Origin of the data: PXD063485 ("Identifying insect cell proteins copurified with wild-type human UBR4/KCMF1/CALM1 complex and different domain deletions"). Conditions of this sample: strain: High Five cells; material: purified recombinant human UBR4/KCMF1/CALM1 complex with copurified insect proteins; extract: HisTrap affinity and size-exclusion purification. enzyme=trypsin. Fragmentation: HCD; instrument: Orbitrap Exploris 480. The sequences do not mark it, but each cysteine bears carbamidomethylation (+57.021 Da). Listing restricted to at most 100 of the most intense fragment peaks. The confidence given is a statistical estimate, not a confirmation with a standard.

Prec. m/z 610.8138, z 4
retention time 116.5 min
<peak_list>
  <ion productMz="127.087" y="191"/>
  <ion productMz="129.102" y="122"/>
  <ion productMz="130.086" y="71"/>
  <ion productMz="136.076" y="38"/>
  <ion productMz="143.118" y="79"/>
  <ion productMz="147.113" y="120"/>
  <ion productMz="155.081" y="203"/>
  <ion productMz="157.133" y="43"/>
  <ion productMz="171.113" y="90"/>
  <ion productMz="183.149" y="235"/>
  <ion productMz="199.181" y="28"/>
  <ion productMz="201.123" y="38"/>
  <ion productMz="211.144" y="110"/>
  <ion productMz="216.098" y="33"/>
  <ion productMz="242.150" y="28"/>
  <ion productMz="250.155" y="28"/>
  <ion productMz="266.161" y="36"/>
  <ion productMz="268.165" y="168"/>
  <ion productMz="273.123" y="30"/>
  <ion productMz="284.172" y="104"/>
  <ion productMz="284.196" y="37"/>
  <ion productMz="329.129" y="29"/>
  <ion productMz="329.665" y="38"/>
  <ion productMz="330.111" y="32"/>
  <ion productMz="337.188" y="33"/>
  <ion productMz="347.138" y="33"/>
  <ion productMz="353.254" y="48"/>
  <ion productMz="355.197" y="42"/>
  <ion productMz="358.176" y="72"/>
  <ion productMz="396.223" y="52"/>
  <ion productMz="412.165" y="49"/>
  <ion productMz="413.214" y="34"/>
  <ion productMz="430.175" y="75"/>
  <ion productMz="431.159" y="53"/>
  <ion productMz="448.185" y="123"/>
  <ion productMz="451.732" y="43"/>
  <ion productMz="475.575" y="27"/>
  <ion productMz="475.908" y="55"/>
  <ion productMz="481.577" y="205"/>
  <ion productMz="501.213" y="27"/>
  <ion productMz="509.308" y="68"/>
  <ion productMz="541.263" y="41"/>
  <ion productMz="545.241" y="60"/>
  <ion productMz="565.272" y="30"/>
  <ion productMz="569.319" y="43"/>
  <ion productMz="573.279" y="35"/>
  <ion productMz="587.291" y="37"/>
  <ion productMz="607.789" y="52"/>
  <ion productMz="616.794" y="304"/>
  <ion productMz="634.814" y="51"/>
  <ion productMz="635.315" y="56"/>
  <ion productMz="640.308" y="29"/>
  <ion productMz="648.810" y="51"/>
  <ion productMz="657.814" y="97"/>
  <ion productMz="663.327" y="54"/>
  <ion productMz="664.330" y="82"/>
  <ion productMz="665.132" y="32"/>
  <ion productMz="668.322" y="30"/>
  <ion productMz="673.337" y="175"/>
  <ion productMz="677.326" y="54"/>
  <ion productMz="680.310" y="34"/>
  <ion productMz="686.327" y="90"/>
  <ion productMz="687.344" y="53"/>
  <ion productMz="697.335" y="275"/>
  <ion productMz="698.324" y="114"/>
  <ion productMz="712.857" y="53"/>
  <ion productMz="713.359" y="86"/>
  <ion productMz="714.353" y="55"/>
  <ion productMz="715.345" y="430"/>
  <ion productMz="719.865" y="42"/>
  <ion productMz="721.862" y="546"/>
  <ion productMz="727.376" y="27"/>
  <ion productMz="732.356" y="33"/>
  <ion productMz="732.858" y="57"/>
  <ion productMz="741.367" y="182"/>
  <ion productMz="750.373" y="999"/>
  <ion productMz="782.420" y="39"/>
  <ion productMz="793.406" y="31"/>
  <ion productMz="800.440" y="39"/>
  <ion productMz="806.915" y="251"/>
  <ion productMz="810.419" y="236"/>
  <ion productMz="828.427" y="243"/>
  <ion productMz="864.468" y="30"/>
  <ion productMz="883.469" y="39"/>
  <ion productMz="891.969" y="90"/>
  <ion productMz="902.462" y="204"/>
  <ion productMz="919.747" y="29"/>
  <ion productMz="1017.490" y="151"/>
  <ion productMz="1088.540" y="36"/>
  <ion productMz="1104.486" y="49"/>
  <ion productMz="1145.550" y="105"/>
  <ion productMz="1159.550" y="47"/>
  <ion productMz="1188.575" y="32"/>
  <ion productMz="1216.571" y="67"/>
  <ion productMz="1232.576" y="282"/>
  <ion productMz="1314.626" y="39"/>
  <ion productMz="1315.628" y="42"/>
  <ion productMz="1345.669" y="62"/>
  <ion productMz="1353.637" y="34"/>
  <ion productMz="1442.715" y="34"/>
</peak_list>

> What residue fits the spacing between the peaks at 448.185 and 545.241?
The match is proline (P): gap 97.056, residue mass 97.053.

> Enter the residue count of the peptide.
21 residues.

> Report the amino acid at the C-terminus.
Lysine (K).

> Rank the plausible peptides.
  QSMTPLGLLGPLSQDWFREHK	99%

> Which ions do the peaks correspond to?
750.373,y12^2+
721.862,y11^2+
715.345,b7
616.794,y9^2+
1232.576,y9
697.335,b7-H2O
806.915,y13^2+
828.427,b8
810.419,b8-H2O
183.149,internal-PL-CO
481.577,y11^3+
902.462,y6
155.081,internal-GP
127.087,internal-GP-CO
741.367,y12-H2O^2+
673.337,y10^2+
268.165,internal-PLG
1017.490,y7
448.185,b4
129.102,y1-H2O
147.113,y1
698.324,b7-NH3
211.144,internal-PL
1145.550,y8
284.172,y2
171.113,internal-LG
891.969,y15^2+
713.359,y11-H2O^2+ isotope
664.330,y10-H2O^2+
143.118,internal-LG-CO
430.175,b4-H2O
130.086,y1-NH3
1345.669,y10
545.241,b5
712.857,y11-H2O^2+
431.159,b4-NH3
607.789,y9-H2O^2+
569.319,y4
451.732,y6^2+
355.197,internal-GPLS
541.263,internal-PLSQD
201.123,internal-LS
284.196,internal-LGL
266.161,y2-H2O
573.279,y8^2+
413.214,y3
1442.715,y11
347.138,b3
216.098,b2
330.111,b3-NH3
329.129,b3-H2O
640.308,b6-H2O

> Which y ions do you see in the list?
y1, y2, y3, y4, y6, y7, y8, y9, y10, y11, y12, y13 and y15.

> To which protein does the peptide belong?
poly(A)-specific ribonuclease (LOC113496590, A0A7E5VTJ4), residues 485 to 505.